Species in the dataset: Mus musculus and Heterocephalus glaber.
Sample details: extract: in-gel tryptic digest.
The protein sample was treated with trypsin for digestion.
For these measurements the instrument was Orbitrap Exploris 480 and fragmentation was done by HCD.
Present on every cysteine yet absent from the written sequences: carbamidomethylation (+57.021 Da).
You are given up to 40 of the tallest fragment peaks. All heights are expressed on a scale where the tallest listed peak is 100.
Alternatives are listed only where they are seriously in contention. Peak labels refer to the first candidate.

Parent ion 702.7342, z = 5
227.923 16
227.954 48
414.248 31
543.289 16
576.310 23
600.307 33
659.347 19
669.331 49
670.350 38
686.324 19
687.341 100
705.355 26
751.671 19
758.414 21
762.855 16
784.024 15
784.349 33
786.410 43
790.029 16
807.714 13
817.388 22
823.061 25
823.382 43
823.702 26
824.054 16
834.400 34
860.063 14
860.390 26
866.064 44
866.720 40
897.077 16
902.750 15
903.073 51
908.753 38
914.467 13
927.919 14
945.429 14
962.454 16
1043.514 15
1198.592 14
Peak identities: none
Putative peptide: no reliable match